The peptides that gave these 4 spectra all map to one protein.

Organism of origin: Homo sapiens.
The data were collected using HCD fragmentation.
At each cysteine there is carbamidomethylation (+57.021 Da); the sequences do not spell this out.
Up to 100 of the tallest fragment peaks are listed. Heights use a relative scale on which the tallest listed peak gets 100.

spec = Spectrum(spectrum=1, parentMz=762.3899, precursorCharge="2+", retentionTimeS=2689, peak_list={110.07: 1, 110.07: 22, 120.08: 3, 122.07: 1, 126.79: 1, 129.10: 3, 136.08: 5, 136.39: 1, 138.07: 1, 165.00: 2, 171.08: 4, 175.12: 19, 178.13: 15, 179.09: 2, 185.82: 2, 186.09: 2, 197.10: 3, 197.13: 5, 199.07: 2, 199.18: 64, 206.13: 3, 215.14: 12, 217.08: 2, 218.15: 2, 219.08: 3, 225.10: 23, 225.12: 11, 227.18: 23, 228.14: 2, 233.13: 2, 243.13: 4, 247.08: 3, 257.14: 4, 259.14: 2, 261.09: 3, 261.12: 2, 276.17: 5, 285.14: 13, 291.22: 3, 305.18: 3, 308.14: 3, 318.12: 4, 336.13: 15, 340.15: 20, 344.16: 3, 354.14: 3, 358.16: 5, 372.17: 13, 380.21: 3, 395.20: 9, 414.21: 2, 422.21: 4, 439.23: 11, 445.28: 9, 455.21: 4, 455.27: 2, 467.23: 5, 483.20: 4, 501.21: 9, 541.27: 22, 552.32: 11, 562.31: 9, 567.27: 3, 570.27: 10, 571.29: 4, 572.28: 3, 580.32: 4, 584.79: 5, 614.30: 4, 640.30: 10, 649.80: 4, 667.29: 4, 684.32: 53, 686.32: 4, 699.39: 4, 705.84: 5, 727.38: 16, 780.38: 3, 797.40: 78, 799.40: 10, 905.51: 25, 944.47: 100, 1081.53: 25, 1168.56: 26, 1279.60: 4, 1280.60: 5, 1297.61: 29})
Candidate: LIESHFINMYTR
ID confidence: high
Annotated peaks:
immonium H 110.07
immonium F 120.08
immonium Y 136.08
y1 175.12
internal SH-CO 197.10
internal ES-H2O 199.07
a2 199.18
internal IE-CO 215.14
internal ES 217.08
internal SH 225.10
internal IE-H2O 225.12
b2 227.18
internal IN 228.14
internal IE 243.13
internal HF-CO 257.14
y2-NH3 259.14
y2 276.17
internal HF 285.14
internal ESH-H2O 336.13
internal ESH 354.14
internal SHF 372.17
y3-NH3 422.21
y3 439.23
internal IESH 467.23
internal ESHF 501.21
y8++ 541.27
a5 552.32
b5-H2O 562.31
y4 570.27
b5 580.32
y9++ 584.79
y10-H2O++ 640.30
y5-NH3 667.29
y5 684.32
a6 699.39
b6 727.38
y6-NH3 780.38
y6 797.40
y7 944.47
y8 1081.53
y9 1168.56
y10-H2O 1279.60
y10-H2O M+1 1280.60
y10 1297.61

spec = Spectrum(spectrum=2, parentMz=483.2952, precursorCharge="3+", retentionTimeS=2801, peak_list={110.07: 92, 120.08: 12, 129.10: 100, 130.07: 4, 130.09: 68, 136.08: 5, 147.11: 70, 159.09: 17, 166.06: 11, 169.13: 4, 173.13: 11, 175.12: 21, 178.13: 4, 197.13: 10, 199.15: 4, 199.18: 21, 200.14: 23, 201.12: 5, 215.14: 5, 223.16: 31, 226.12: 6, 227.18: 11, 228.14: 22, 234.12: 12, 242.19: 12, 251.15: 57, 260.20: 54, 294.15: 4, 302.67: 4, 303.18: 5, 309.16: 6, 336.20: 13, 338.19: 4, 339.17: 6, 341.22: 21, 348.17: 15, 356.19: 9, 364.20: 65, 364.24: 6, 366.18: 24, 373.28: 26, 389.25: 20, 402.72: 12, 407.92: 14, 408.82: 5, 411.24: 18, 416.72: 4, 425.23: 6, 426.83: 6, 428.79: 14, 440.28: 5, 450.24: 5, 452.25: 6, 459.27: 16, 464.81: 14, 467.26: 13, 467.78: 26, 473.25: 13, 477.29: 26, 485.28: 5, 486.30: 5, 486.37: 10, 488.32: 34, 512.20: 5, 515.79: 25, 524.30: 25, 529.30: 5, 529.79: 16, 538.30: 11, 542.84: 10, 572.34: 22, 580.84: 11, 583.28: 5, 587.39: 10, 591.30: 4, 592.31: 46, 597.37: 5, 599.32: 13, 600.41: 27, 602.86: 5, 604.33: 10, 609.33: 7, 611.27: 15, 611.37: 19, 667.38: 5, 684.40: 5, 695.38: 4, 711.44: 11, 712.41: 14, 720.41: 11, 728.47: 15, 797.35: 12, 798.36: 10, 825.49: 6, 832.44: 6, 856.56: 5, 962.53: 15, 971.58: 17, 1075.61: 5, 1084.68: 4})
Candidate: [Acetyl]-AIHLDKQNIILK
ID confidence: high
Annotated peaks:
immonium H 110.07
y1-H2O 129.10
y1-NH3 130.09
y1 147.11
a2 199.15
internal II-CO 199.18
internal NI-CO 200.14
internal IH-CO 223.16
internal II 227.18
internal NI 228.14
y2-H2O 242.19
internal IH 251.15
y2 260.20
a3 336.20
internal NII 341.22
internal QNI 356.19
b3 364.20
internal IHL 364.24
internal HLD 366.18
y3 373.28
y10+++ 407.92
y7++ 428.79
b8-NH3++ 473.25
b4 477.29
internal LDKQ 485.28
y8++ 486.30
y4 486.37
b9-H2O++ 529.30
b9-NH3++ 529.79
b9++ 538.30
y9++ 542.84
b5 592.31
y5 600.41
y10-NH3++ 602.86
y10++ 611.37
y6-NH3 711.44
b6 720.41
y6 728.47
y7 856.56
y8 971.58
y9 1084.68

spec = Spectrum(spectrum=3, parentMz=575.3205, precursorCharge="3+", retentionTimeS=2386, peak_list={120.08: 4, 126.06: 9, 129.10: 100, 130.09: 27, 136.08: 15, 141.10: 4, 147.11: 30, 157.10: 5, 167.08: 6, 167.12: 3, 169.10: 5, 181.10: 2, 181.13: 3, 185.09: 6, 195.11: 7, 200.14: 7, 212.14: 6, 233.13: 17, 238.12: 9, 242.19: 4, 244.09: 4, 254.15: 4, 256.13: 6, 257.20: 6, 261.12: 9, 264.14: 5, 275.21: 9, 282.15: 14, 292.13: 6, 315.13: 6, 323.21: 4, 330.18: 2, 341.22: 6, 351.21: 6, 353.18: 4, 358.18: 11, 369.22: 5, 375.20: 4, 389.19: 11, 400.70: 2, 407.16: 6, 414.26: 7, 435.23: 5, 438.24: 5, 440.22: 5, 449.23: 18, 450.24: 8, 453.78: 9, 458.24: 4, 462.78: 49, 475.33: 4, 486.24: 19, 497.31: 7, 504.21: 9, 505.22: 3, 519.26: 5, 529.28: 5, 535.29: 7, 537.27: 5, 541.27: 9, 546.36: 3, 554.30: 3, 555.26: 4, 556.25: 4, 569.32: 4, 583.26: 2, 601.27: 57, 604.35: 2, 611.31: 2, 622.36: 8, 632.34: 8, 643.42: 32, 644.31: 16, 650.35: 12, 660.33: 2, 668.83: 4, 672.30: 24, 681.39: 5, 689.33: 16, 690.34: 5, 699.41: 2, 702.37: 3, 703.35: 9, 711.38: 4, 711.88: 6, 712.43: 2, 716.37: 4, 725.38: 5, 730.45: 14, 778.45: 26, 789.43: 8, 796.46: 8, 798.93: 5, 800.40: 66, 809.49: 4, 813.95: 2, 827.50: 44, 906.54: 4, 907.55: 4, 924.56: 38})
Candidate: PPYQDAKPPSPASIKK
ID confidence: high
Annotated peaks:
y1-H2O 129.10
y1-NH3 130.09
immonium Y 136.08
internal PA-CO 141.10
y1 147.11
internal PS-CO 157.10
internal PS-H2O 167.08
a2 167.12
internal PA 169.10
internal PS 185.09
b2 195.11
internal AK 200.14
internal PY-CO 233.13
internal SPA-H2O 238.12
internal IK 242.19
internal QD 244.09
internal SPA 256.13
y2-H2O 257.20
internal PY 261.12
internal YQ-CO 264.14
y2 275.21
internal PPS 282.15
internal YQ 292.13
internal QDA 315.13
internal KPP 323.21
a3 330.18
internal PSPA 353.18
b3 358.18
internal PASI 369.22
internal PYQ 389.19
b7++ 400.70
internal YQD 407.16
y8++ 414.26
b8-H2O++ 440.22
b8++ 449.23
internal PPSPA 450.24
y9-H2O++ 453.78
a4 458.24
y9++ 462.78
y4 475.33
b4 486.24
internal PASIK 497.31
internal PPSPAS 537.27
b10++ 541.27
y5 546.36
p-H2O+++ 569.32
b5-H2O 583.26
b5 601.27
y6 643.42
a6 644.31
b13-NH3++ 660.33
b13++ 668.83
b6 672.30
internal PYQDAK 703.35
y7-H2O 712.43
b14-H2O++ 716.37
b14++ 725.38
y7 730.45
b7 800.40
y8-H2O 809.49
y15++ 813.95
y8 827.50
y9-H2O 906.54
y9-H2O M+1 907.55
y9 924.56

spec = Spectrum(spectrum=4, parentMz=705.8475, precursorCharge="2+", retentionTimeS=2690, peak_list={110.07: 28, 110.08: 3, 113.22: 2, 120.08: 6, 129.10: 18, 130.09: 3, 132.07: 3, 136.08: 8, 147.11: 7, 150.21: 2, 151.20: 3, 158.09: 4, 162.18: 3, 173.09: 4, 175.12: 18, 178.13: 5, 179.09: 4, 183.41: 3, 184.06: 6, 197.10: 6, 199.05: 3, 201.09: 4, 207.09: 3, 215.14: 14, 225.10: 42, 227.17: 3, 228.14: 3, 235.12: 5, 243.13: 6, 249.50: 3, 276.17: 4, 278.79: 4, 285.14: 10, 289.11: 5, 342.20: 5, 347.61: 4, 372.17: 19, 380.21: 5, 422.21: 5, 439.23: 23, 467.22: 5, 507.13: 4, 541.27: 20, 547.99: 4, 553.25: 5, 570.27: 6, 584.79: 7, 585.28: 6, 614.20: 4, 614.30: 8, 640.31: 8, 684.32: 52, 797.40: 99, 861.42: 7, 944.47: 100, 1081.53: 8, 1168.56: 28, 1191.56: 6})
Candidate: IESHFINMYTR
ID confidence: high
Annotated peaks:
immonium H 110.07
immonium F 120.08
immonium Y 136.08
y1-NH3 158.09
y1 175.12
internal SH-CO 197.10
internal SH-H2O 207.09
a2 215.14
internal SH 225.10
internal IN 228.14
b2 243.13
y2 276.17
internal HF 285.14
internal SHF 372.17
y3-NH3 422.21
y3 439.23
b4 467.22
y8++ 541.27
y4 570.27
y9++ 584.79
b5 614.30
y10-H2O++ 640.31
y5 684.32
y6 797.40
y7 944.47
y8 1081.53
y9 1168.56

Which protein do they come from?
Cilia- and flagella-associated protein 47 (CFAP47, Q6ZTR5).